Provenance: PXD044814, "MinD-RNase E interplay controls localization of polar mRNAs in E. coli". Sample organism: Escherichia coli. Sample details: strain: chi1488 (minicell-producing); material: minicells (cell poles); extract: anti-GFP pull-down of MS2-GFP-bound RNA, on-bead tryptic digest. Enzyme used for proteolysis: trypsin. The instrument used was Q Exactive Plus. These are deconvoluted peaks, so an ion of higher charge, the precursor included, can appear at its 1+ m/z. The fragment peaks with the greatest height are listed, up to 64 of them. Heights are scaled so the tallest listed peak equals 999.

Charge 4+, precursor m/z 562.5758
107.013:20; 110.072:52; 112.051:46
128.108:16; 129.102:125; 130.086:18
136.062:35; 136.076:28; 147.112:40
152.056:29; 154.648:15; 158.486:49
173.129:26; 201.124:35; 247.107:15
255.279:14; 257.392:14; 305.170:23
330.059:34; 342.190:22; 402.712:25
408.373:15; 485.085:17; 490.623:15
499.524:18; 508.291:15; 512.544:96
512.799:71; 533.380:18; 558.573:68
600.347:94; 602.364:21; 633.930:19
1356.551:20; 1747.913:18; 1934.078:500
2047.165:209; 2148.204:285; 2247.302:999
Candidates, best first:
1. VTIHTARPGIVIGKKGEDVEK, probability 0.90
Elemental formula: C99H171N29O30
Monoisotopic mass: 2246.2747 Da
Precursor error: -0.3 ppm
Matched intensity: 47%
Bond coverage: 5 of 20
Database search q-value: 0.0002
Source protein: Small ribosomal subunit protein uS3 (rpsC, P0A7V5)
Protein positions: 66-86
Organism: Escherichia coli
Order not fixed by the main ion series: H4-K14, K15-E20
Annotation:
m/z 1934.08: y18
m/z 2148.20: y20
m/z 2047.17: y19
m/z 129.10: y1-H2O
m/z 512.54: y19^4
m/z 512.80: y19^4 M+1
m/z 110.07: Imm-H
m/z 147.11: y1
m/z 201.12: b2
m/z 173.13: a2
m/z 402.71: y7^2
m/z 130.09: y1-NH3